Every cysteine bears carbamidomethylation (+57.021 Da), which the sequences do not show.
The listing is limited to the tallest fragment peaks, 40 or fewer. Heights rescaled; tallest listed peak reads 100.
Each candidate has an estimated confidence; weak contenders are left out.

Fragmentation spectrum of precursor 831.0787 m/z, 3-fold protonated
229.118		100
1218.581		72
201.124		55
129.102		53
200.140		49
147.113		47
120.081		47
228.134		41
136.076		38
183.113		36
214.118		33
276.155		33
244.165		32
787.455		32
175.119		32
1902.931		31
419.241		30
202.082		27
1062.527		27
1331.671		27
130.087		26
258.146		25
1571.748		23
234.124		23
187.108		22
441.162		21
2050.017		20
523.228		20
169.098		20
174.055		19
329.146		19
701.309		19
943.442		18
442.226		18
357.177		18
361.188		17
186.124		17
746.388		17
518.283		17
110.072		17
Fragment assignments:
  147.11 y1 +K
  276.16 y2 +E
  518.28 y4 +EI
  746.39 y6 +LD
  1218.58 y11
  1331.67 y12 +I
  1902.93 y17
  2050.02 y18 +F
  229.12 b2 +ID
  442.23 b4 +VN
  129.10 y1-H2O
  130.09 y1-NH3
  258.15 y2-H2O
  1571.75 y14-NH3
  201.12 a2
  186.12 GK internal
  200.14 NI-CO internal
  202.08 SN internal
  214.12 VN internal
  228.13 NI internal
  329.15 DVN internal
  357.18 EIGG internal
  361.19 VNF internal
  120.08 immonium F
Possible identities:
#1 IDVNFSNIQEIGGKDDLDEIEK - strong
Mods: none; Formula: C107H171N27O41; Calculated mass: 2490.2126 Da; Neutral mass: 2490.214 Da

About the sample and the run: Species in the dataset: Spodoptera frugiperda and Trichoplusia ni. Conditions of this sample: strain: Sf21; material: cells; extract: tryptic peptides, high pH reversed-phase prefractionated; method: MaxQuant Andromeda peak list, HCD FTMS. The sample was digested using trypsin. The software merged each recognised isotope cluster into one peak at charge 1.